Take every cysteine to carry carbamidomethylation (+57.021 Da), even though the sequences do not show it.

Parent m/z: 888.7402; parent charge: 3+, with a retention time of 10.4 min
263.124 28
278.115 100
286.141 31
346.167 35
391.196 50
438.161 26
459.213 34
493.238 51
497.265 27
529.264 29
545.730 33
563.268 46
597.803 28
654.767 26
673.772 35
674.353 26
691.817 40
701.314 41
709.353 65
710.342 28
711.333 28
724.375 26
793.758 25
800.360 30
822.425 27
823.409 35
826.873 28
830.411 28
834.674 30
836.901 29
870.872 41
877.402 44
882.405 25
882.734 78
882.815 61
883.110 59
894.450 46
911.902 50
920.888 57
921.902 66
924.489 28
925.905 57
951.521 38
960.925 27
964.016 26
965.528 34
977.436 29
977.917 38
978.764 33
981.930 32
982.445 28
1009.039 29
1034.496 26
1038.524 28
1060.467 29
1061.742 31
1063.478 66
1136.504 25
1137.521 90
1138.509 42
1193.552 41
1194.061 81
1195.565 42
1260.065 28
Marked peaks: 563.268 = y5 | 710.342 = y6 | 823.409 = y7 | 1038.524 = y9 | 925.905 = y17^2+ | 982.445 = y18^2+ | 1137.521 = y20^2+ | 1194.061 = y21^2+ | 278.115 = b2 | 391.196 = b3 | 691.817 = b12^2+ | 870.872 = b15^2+ | 977.917 = b17^2+ | 459.213 = y4-NH3 | 882.734 = precursor-H2O^3+
Proposed sequence: YNIFYLMHGGGEN[Deamidated]ENTIFSN[Deamidated]DVK
Est. probability: 0.65
Next best: YNIFYLMHGGGENEN[Deamidated]TIFSN[Deamidated]DVK, 0.05
The doubt is over which residue is modified.
Measured neutral mass: 2663.199 Da

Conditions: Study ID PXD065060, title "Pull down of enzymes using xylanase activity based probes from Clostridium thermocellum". The sample was prepared from Acetivibrio thermocellus DSM 2360. Sample conditions: strain: DSM 2360; material: secretome; medium: MTC medium with cellobiose. The sample was digested using trypsin. Recorded on timsTOF HT.